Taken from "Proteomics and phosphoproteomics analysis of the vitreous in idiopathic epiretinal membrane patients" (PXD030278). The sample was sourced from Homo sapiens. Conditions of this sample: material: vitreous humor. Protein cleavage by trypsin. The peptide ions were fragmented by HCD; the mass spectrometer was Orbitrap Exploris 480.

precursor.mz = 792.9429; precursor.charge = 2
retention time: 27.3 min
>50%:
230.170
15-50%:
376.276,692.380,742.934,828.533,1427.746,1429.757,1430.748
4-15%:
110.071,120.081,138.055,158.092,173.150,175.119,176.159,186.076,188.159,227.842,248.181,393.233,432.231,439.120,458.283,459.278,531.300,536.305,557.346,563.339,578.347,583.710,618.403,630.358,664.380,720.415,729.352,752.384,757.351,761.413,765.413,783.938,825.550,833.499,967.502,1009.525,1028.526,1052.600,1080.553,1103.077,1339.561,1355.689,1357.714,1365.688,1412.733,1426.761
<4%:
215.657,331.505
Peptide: (tmt)-K(succ)VYLSEC(cam)K(tmt)
Estimated confidence: 0.90
Explained intensity: 32%; Cleavages seen: 6 of 7; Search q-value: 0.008; Protein: Plasminogen (PLG, P00747); Precursor neutral mass: 1583.871 Da; Order not shown by the fragments: S5-E6
Peaks accounted for:
y1 376.276
y2 536.305
y4 752.384
y6 1028.526
b1 458.283
b2 557.346
b3 720.415
b4 833.499
p-H2O++ 783.938
cleaved tag 230.170